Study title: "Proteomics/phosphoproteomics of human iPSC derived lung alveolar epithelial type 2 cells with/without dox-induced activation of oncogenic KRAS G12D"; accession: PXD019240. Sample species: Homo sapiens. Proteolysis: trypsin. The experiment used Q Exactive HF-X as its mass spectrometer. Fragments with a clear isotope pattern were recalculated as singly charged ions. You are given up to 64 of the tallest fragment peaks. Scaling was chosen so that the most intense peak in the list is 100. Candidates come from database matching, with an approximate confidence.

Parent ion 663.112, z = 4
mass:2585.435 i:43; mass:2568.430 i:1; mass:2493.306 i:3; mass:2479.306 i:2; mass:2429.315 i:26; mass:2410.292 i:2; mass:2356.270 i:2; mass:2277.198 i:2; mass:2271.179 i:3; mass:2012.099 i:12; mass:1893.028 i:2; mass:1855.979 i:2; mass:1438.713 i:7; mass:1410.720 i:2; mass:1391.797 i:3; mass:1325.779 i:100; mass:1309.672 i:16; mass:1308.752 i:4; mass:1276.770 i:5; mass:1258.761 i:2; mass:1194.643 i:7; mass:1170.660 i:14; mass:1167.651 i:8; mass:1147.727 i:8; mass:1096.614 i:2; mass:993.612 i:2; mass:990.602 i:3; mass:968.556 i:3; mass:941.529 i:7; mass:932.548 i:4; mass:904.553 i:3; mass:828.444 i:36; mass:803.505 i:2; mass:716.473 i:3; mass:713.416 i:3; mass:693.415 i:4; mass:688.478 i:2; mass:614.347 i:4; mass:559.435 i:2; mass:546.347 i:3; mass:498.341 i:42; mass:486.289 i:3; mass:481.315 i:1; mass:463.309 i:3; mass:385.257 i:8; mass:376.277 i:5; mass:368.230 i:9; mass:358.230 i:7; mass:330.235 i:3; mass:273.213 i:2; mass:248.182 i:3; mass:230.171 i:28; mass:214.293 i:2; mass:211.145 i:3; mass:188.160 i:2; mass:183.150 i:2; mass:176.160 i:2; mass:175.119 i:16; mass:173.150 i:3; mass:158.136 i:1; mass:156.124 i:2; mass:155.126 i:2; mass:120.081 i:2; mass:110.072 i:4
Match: [TMT6plex]-K[TMT6plex]ESEFDDEPK[TMT6plex]FM[Oxidation]SK[TMT6plex] (high)
Modified residues: a TMT 6/10/11-plex tag on the N-terminus, a TMT 6/10/11-plex tag on K1, a TMT 6/10/11-plex tag on K10, oxidation on M12 and a TMT 6/10/11-plex tag on K14
Elemental formula: C107[13C]16H193N21[15N]4O36S
Intensity explained: 22%
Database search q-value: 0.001
Taxon: Homo sapiens
Precursor neutral mass: 2648.419 Da
Order not shown by the fragments: K1-E2, F5-D6, P9-K10, F11-M12
Annotation:
230.17,intact tag
1309.67,b7
1147.73,y6-CH4SO
1194.64,b6
1438.71,b8
1276.77,y7-CH4SO
376.28,y1
932.55,b4
693.42,y4-CH4SO
546.35,y3-CH4SO
904.55,a4
463.31,y2
716.47,b2
1391.80,y8-CH4SO
1893.03,b10
688.48,a2
1410.72,a8
120.08,F immonium
559.44,a1
803.51,b3